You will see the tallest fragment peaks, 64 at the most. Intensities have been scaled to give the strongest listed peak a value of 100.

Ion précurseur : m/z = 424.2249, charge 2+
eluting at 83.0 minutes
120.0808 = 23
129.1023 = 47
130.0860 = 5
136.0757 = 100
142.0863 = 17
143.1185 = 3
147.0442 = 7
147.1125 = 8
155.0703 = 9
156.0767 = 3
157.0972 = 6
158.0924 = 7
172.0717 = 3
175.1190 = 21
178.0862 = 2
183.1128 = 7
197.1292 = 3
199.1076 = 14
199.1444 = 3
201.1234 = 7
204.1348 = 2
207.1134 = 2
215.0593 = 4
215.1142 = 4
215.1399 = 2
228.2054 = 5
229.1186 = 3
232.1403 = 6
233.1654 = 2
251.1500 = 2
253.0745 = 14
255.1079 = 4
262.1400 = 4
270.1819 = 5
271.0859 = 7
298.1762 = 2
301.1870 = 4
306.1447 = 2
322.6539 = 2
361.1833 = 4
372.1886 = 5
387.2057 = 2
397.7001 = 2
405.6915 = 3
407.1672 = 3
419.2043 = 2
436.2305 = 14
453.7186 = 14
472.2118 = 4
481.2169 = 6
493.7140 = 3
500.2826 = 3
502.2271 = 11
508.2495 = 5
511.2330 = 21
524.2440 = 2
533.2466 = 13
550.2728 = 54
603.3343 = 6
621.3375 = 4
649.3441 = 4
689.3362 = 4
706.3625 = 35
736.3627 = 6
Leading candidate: [+42.0106]-VGVNGFGR
ID confidence: probable
Modified residues: acetylation on the N-terminus
Molecular formula: C37H58N12O11
Precursor mass error: +0.5 ppm
Share of listed intensity explained: 37%
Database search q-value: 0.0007
From protein: Glyceraldehyde-3-phosphate dehydrogenase (GAPDH, P04406)
Position in protein: 6-13
Taxon: Homo sapiens
Observed mass: 846.435 Da
Fragment ions: 120.08 = immonium F; 142.09 = b1+; 158.09 = y1-NH3+; 175.12 = y1+; 199.11 = b2+; 215.11 = y2-NH3+; 232.14 = y2+; 270.18 = a3+; 298.18 = b3+; 419.20 = y4-NH3+; 436.23 = y4+; 533.25 = y5-NH3+; 550.27 = y5+; 649.34 = y6+; 689.34 = y7-NH3+; 706.36 = y7+

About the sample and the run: Biological source: Homo sapiens. Experimental condition: strain: MOLM-14; material: cells; genotype: NRAS G12C; extract: multiplexed kinase inhibitor bead enrichment. Protein cleavage by trypsin. The peptide ions were fragmented by HCD; the mass spectrometer was Q Exactive HF.